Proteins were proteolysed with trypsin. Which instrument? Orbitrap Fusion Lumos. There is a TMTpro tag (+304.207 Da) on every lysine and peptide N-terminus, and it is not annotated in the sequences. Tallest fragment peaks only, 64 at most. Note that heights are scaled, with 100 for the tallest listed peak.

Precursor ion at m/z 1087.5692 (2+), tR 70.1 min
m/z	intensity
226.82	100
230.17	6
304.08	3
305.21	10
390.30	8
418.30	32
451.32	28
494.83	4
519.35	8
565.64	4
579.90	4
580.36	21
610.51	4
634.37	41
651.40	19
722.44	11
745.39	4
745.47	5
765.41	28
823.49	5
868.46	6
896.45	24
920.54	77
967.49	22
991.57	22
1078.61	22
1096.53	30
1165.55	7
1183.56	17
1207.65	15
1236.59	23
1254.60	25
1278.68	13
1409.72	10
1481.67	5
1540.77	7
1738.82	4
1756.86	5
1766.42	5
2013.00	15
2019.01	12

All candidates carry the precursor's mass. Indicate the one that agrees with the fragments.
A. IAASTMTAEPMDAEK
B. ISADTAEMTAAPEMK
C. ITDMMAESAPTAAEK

Answer: C
Compare the matched b and y ions: 5 for A, 3 for B and 22 for C.

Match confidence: near certain
Fragment matches: 920.54: y_6 | 634.37: b_3 | 418.30: b_1 | 1096.53: b_7 | 451.32: y_1 | 765.41: b_4 | 1254.60: b_9 | 896.45: b_5 | 1236.59: b_9-H2O | 991.57: y_7 | 967.49: b_6 | 1078.61: y_8 | 580.36: y_2 | 651.40: y_3 | 1183.56: b_8 | 1207.65: y_9 | 1278.68: y_10 | 722.44: y_4 | 305.21: cleaved tag | 1409.72: y_11 | 390.30: a_1 | 519.35: b_2 | 1165.55: b_8-H2O | 1540.77: y_12 | 868.46: a_5 | 1756.86: y_14 | 823.49: y_5 | 1738.82: y_14-H2O